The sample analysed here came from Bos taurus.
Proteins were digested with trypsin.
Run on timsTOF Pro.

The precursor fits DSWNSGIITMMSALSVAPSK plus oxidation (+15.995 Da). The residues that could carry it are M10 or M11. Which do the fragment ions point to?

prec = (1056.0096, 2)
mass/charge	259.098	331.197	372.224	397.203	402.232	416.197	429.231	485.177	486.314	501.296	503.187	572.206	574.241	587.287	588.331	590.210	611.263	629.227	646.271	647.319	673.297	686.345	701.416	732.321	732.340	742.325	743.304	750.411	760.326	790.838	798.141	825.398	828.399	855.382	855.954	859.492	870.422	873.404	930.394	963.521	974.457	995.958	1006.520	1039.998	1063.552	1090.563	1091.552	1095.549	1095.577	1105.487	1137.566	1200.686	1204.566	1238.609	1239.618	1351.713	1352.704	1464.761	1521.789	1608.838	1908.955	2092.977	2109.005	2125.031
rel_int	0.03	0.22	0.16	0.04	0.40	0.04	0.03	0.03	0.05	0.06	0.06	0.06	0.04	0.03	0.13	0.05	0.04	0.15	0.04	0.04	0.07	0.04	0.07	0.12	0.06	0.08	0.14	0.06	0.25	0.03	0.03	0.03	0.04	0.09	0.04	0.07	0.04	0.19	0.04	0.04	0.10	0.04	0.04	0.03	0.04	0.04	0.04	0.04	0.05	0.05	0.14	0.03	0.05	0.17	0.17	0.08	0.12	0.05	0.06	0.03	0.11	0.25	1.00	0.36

Ion evidence (y10+ at 1006.520 and b10+ at 1105.487) fits M11, not M10. The modification is assigned to M11: DSWNSGIITMM(+15.99)SALSVAPSK.

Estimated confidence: 0.98
Fragment matches: y3+ = 331.197 | y4+ = 402.232 | b4-H2O+ = 485.177 | y5+ = 501.296 | b4+ = 503.187 | b5-H2O+ = 572.206 | y6+ = 588.331 | b5+ = 590.210 | b6-H2O+ = 629.227 | y7+ = 701.416 | b7-H2O+ = 742.325 | b7-NH3+ = 743.304 | b7+ = 760.326 | y9+ = 859.492 | b8+ = 873.404 | b9+ = 974.457 | y10+ = 1006.520 | b10+ = 1105.487 | y11+ = 1137.566 | y12+ = 1238.609 | y12+ 13C = 1239.618 | y13+ = 1351.713 | y14+ = 1464.761 | y15+ = 1521.789 | y16+ = 1608.838 | y18+ = 1908.955